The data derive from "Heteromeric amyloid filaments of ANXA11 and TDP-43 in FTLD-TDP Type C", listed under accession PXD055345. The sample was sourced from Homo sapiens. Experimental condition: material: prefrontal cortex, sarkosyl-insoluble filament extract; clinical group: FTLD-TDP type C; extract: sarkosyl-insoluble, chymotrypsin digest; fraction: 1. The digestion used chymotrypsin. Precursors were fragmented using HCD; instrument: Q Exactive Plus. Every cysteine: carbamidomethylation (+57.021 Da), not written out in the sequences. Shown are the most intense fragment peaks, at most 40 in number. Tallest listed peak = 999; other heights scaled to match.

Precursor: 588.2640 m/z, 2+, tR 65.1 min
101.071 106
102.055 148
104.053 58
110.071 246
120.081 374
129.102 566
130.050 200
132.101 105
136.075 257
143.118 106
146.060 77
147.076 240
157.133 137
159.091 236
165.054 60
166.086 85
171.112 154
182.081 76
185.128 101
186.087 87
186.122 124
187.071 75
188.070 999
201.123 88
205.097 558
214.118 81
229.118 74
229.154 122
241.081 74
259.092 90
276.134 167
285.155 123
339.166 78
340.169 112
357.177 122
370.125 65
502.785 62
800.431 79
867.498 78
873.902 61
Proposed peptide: VANVEEEEAW [90%]
Modifications: none
Molecular formula: C51H74N12O20
Explained intensity: 22%
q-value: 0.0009
Protein's organism: Homo sapiens
Residues the ladder does not order: V1-A2, V4-E8
Peaks accounted for: 102.055 -> imm. E; 143.118 -> a2; 159.091 -> imm. W; 171.112 -> b2; 205.097 -> y1; 276.134 -> y2; 285.155 -> b3